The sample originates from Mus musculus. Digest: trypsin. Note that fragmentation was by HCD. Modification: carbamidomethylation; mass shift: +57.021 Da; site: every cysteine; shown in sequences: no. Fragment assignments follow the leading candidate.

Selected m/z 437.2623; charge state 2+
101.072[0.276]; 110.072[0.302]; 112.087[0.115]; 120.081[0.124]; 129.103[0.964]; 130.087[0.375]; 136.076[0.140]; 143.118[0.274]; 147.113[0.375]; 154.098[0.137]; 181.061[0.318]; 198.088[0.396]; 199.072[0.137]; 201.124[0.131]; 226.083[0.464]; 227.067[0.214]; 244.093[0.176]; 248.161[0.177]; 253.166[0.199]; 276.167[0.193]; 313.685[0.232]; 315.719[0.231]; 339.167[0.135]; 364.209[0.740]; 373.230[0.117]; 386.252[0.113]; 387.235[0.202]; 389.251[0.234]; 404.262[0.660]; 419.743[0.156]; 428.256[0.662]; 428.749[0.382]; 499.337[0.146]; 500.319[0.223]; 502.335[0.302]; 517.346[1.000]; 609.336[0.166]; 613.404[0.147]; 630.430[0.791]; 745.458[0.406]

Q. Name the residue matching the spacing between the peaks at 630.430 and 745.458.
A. They sit 115.028 apart, and that matches aspartate (D) (residue mass 115.027).

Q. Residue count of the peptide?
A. 7 residues in total.

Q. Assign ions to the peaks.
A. 147.113 y1 +K | 248.161 y2 +T | 404.262 y3 +R | 517.346 y4 +L | 630.430 y5 +L | 315.719 y5(2+) | 745.458 y6 +D | 373.230 y6(2+) | 244.093 b2 +QD | 313.685 b5(2+) +LLR | 364.209 b6(2+) +T | 129.103 y1-H2O | 130.087 y1-NH3 | 386.252 y3-H2O | 387.235 y3-NH3 | 499.337 y4-H2O | 500.319 y4-NH3 | 613.404 y5-NH3 | 226.083 b2-H2O | 227.067 b2-NH3 | 339.167 b3-H2O | 609.336 b5-NH3 | 101.072 a1 | 428.256 precursor-H2O(2+) | 428.749 precursor-NH3(2+) | 112.087 immonium R-NH3

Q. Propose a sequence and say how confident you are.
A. {"QDLLRTK": "99%"}

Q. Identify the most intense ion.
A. The ion observed at m/z 517.346 is y4. It represents the last 4 residues (LRTK), charge 1+.

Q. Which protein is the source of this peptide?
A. SEC14-like protein 2 (Sec14l2, Q99J08), residues 118 to 124.

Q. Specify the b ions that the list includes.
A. b2, b5 and b6.

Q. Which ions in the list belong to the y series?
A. y1, y2, y3, y4, y5 and y6.